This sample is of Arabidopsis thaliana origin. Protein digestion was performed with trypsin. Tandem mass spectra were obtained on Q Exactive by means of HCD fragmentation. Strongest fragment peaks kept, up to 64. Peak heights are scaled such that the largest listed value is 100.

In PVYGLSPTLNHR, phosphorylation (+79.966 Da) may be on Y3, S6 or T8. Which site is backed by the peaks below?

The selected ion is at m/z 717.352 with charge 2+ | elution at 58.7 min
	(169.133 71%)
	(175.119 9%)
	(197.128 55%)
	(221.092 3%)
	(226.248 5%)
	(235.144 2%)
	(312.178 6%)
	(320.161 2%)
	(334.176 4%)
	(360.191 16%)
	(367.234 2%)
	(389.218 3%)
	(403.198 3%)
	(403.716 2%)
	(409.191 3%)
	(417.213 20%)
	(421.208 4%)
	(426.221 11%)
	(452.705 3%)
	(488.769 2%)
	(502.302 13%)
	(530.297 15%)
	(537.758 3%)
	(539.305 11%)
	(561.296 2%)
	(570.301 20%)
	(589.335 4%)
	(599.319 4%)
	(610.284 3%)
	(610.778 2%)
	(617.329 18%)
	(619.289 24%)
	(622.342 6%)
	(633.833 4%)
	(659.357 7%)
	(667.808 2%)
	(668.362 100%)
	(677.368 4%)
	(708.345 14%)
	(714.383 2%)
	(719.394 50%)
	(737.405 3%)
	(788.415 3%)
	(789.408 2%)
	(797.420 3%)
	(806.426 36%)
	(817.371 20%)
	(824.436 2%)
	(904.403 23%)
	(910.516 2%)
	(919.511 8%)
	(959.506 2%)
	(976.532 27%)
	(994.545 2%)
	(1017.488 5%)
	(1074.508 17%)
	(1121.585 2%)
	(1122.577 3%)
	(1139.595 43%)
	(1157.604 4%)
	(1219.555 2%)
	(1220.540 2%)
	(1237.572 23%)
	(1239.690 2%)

T8 bears the modification, and the peptide is PVYGLSPT(+79.97)LNHR. The site that agrees with b6 at 617.329, b7 at 714.383 and y6 at 817.371 is T8 and not S6. T8 accounts for b4 at 417.213, y6 at 817.371 and y7 at 904.403, which Y3 cannot do.

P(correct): 99%
Peak labels: 175.119 = y1, 312.178 = y2, 426.221 = y3, 539.305 = y4, 817.371 = y6, 409.191 = y6 2+, 904.403 = y7, 452.705 = y7 2+, 1017.488 = y8, 1074.508 = y9, 537.758 = y9 2+, 1237.572 = y10, 619.289 = y10 2+, 197.128 = b2, 360.191 = b3, 417.213 = b4, 530.297 = b5, 617.329 = b6, 714.383 = b7, 622.342 = y5-H3PO4, 719.394 = y6-H3PO4, 806.426 = y7-H3PO4, 403.716 = y7-H3PO4 2+, 919.511 = y8-H3PO4, 976.532 = y9-H3PO4, 488.769 = y9-H3PO4 2+, 1139.595 = y10-H3PO4, 1219.555 = y10-H2O, 1220.540 = y10-NH3, 570.301 = y10-H3PO4 2+, 610.284 = y10-H2O 2+, 610.778 = y10-NH3 2+, 599.319 = b6-H2O, 797.420 = b8-H3PO4, 169.133 = a2, 389.218 = a4, 502.302 = a5, 589.335 = a6, 668.362 = precursor-H3PO4 2+, 708.345 = precursor-H2O 2+, 221.092 = int YG, 320.161 = int VYG, 334.176 = int YGL, 421.208 = int YGLS